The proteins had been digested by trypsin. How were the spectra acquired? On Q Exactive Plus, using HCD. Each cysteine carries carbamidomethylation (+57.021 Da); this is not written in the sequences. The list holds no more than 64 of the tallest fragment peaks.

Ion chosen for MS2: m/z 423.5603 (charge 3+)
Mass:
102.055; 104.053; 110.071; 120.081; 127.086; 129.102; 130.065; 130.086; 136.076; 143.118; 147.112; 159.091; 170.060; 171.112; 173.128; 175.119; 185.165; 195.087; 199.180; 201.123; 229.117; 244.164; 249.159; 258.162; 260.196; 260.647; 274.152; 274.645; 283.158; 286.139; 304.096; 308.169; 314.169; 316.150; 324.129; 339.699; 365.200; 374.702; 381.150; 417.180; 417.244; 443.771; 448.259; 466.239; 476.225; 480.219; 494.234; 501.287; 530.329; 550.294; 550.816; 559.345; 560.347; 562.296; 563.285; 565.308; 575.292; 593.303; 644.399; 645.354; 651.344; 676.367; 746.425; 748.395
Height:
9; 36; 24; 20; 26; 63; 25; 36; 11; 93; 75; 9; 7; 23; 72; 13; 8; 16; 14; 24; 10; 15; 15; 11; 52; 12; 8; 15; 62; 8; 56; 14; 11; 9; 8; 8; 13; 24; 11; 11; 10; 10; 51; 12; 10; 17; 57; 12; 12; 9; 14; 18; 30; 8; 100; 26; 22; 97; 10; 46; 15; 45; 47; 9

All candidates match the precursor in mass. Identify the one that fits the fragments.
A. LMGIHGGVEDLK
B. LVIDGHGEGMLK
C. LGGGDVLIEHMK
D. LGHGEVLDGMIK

The answer is LGHGEVLDGMIK, option D.

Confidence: 99%
Ions assigned: 102.06: Imm-E, 104.05: Imm-M, 110.07: Imm-H, 129.10: y1-H2O, 130.09: y1-NH3, 143.12: a2, 147.11: y1, 171.11: b2, 195.09: internal-GH, 201.12: internal-EV-CO, 229.12: internal-EV, 260.20: y2, 286.14: internal-GEV, 304.10: internal-DGM, 308.17: b3, 324.13: internal-HGE, 381.15: internal-GHGE, 417.18: internal-LDGM, 448.26: y4, 466.24: a5, 476.23: b5-H2O, 494.23: b5, 563.29: y5, 565.31: a6, 575.29: b6-H2O, 593.30: b6, 676.37: y6